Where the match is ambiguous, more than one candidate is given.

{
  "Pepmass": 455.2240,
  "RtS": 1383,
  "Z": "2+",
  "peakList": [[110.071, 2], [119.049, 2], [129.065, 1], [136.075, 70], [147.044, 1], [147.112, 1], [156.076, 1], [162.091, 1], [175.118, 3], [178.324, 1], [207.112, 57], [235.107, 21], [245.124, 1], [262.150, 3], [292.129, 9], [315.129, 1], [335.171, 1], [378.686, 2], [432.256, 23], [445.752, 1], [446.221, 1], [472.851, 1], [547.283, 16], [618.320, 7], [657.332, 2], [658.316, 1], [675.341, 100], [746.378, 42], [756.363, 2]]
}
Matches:
1. YAGADGLSR, high, 99%
Mods: none
Matched intensity: 96%
Backbone bonds with an ion: 7 of 8
Neutral mass: 908.433 Da
Residues the ladder does not order: G6-L7
Fragment assignments: y1 at 175.12; y2 at 262.15; y4 at 432.26; y5 at 547.28; y6 at 618.32; y7 at 675.34; y8 at 746.38; b2 at 235.11; b3 at 292.13; y2-17 at 245.12; y7-18 at 657.33; y7-17 at 658.32; a2 at 207.11; precursor-18(2+) at 446.22; internal AG at 129.07; internal AGAD at 315.13; imm. Y at 136.08

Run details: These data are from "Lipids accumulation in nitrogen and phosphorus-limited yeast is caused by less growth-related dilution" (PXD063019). The study's record names Yarrowia lipolytica and Rhodotorula toruloides. Peptides were produced with trypsin as the protease. The fragments were produced by HCD.